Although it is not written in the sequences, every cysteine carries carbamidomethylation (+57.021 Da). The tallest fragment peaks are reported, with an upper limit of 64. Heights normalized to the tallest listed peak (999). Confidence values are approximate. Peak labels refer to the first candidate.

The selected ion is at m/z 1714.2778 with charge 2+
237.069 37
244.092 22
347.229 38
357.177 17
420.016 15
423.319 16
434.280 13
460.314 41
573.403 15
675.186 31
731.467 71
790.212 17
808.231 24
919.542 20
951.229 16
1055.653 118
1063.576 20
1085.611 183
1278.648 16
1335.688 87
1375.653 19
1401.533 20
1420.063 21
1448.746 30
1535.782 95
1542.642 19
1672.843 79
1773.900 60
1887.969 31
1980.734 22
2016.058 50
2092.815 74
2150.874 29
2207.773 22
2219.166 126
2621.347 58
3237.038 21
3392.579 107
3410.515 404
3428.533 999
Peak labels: 347.229 [y3 +ISK]; 460.314 [y4 +L]; 573.403 [y5 +L]; 731.467 [y7 +GT]; 919.542 [y9 +GM]; 1063.576 [y11 +GS]; 1278.648 [y14 +GGT]; 1335.688 [y15 +G]; 1535.782 [y17 +SL]; 1672.843 [y18 +H]; 1773.900 [y19 +T]; 2219.166 [y23]; 808.231 [b6]; 2092.815 [b17]; 675.186 [b5-H2O]; 790.212 [b6-H2O]; 951.229 [b7-NH3]
Peptide call: ECENCDCLQGFQLTHSLGGGTGSGMGTLLISK
Est. probability: 90%
Modified residues: only the fixed ones
Share of listed intensity explained: 27%
Bond coverage: 13 of 31
Source protein: Tubulin beta-3 chain (Tubb3, Q4QRB4)
Protein positions: 123-154
Measured neutral mass: 3426.541 Da
Order not shown by the fragments: E1-D6, C7-Q9, G10-L13, S16-L17, G19-T21, G22-S23, G24-M25, G26-T27, I30-K32

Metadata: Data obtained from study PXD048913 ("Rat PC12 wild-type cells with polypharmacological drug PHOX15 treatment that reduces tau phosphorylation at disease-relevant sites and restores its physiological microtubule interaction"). Source organism: Rattus norvegicus. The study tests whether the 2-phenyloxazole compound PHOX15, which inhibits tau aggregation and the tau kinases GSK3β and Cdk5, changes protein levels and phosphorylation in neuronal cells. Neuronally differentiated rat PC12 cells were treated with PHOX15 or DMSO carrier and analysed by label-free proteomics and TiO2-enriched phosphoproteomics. Proteins were subjected to digestion with trypsin. Spectra were acquired on Q Exactive.